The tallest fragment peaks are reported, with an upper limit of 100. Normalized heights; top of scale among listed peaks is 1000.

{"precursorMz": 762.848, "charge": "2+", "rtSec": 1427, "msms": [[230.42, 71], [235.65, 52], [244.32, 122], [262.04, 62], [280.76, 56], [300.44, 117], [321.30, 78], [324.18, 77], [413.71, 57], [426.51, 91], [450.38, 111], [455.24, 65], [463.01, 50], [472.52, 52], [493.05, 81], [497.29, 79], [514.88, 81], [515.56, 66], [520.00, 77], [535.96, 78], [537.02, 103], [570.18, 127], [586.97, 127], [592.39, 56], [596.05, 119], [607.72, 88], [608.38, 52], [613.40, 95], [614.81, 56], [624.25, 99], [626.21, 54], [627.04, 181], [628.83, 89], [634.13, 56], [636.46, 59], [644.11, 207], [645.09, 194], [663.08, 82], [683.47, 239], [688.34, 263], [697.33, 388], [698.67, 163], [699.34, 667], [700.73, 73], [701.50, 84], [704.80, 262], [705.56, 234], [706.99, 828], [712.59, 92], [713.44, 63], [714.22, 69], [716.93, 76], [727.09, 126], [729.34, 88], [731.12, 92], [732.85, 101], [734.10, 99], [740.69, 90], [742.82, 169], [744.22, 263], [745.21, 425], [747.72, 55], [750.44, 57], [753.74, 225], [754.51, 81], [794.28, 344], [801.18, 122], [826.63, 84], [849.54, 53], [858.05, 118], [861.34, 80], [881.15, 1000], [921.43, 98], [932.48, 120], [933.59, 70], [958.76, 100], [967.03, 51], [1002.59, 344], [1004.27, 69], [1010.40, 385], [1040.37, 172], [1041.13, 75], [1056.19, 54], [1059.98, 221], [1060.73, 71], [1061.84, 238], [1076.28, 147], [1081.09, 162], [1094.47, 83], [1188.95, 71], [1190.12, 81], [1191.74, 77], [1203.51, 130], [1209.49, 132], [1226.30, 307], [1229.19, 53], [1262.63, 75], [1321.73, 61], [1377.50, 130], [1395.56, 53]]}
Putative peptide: GEEQAESPHEGEIL
How sure: very high
Modifications: none
Elemental formula: C63H97N17O27
Calculated monoisotopic mass: 1523.6740 Da
Intensity explained: 24%
Bonds covered: 6 of 13
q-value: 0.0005
Protein: Nitrogen fixation NifU-like protein (C8U37_1129, A0A2T5IIX1)
Taxon: Trichococcus patagoniensis
Explained peaks: y6 (697.33); y7 (794.28); y8 (881.15); y9 (1010.40); y11 (1209.49); b5 (514.88); b6 (644.11); b7 (731.12); b10 (1094.47); b6-H2O (626.21); b6-NH3 (627.04); b7-NH3 (714.22); b10-H2O (1076.28); precursor-H2O^2+ (753.74)

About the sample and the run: Taxon: Trichococcus patagoniensis. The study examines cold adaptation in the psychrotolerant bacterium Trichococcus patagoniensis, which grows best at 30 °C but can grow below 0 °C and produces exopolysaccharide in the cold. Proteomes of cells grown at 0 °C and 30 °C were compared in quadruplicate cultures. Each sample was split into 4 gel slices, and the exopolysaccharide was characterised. Experimental condition: strain: DSM 18806T; material: cells; treatment: growth at 30 °C; extract: French press lysate, in-gel tryptic digest; fraction: gel slice d. The protease used was trypsin. Instrument used: LTQ Orbitrap. Fragmentation used: CID. Fragment tolerance: 0.5 m/z.